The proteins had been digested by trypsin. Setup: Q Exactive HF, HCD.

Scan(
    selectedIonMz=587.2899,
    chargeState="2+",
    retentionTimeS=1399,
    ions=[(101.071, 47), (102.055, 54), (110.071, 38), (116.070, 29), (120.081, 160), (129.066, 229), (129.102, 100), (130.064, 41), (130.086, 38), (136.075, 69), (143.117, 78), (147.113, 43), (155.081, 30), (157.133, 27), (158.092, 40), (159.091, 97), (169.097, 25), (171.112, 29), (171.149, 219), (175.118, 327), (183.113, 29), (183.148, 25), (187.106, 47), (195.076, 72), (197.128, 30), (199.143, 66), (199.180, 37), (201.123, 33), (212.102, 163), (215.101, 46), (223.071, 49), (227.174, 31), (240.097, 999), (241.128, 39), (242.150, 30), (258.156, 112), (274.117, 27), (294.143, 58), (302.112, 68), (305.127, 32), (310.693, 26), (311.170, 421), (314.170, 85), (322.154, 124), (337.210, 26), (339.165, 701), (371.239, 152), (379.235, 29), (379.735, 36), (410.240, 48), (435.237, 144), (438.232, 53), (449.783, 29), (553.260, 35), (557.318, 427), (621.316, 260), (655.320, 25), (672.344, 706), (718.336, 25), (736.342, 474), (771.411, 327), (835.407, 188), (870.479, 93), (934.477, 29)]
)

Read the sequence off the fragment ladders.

Precursor at m/z 587.2899 and 2+, hence neutral mass 1172.565 Da.

y fragments, read from the C-terminus, starting with one water and one proton (19.018):
y1 175.118: +156.100 = R
y2 322.154: +147.036 = M(+15.99)
y3 435.237: +113.083 = L/I
y4 621.316: +186.079 = W
y5 736.342: +115.026 = D
y6 835.407: +99.065 = V
y7 934.477: +99.070 = V
The last y ion falls 239.10 short of MH+, which corresponds to a gap of unknown composition

b series (read from the N-terminus; start 1.007, a proton):
b 240.097: +239.090 = a gap of unknown composition
b 339.165: +99.068 = V
b 438.232: +99.067 = V
b 553.260: +115.028 = D

What the steps support is [239.090]VVDWLM[Oxidation]R; they leave the rest open. I and L are not distinguished.

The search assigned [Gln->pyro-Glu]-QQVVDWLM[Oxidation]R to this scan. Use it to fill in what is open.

The gap of 239.090 is [Gln->pyro-Glu]-QQ, calculated 239.091.
Its calculated mass is 1172.565 Da, and the precursor gives 1172.565.

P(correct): 0.99
Labelled peaks: imm. Q = 101.071; y1-NH3 = 158.092; imm. W = 159.091; int(VV-CO) = 171.149; y1 = 175.118; int(VD-CO) = 187.106; int(VV) = 199.143; a2 = 212.102; int(VD) = 215.101; b2-NH3 = 223.071; b2 = 240.097; y2-CH4SO = 258.156; int(DW-CO) = 274.117; int(DW) = 302.112; y2-NH3 = 305.127; a3 = 311.170; int(VVD) = 314.170; y2 = 322.154; b3 = 339.165; y3-CH4SO = 371.239; a4 = 410.240; y3 = 435.237; b4 = 438.232; b5 = 553.260; y4-CH4SO = 557.318; y4 = 621.316; y5-CH4SO = 672.344; y5-H2O = 718.336; y5 = 736.342; y6-CH4SO = 771.411; y6 = 835.407; y7-CH4SO = 870.479; y7 = 934.477